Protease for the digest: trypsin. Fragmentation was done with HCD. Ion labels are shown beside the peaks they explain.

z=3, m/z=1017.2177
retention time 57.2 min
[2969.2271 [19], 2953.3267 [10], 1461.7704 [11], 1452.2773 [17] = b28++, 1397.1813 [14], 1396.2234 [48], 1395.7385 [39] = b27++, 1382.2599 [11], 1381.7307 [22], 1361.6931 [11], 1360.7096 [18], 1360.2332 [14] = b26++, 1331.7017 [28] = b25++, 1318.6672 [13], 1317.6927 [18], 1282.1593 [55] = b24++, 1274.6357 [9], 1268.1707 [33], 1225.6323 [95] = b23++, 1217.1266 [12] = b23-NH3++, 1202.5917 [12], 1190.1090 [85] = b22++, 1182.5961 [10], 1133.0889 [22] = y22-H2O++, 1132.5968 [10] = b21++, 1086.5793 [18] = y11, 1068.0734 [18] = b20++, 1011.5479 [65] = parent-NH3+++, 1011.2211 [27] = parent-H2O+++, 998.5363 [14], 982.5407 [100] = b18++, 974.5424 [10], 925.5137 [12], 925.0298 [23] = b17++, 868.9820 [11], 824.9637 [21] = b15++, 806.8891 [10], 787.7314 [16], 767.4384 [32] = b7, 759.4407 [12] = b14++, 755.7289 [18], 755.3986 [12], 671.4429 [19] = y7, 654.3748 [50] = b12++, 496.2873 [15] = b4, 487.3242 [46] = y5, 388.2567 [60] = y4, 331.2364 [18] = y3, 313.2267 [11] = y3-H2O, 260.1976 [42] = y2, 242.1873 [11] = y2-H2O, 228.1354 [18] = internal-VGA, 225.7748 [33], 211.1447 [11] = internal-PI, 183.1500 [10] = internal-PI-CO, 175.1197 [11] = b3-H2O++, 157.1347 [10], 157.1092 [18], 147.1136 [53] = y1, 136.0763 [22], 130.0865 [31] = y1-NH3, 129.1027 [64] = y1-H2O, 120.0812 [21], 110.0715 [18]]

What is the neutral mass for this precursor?
The expression (m/z − 1.00728) × 3 evaluates to 3048.631 Da.

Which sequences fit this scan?
RPIESALPSISRPIMSLDGNEDAIVGALK 99%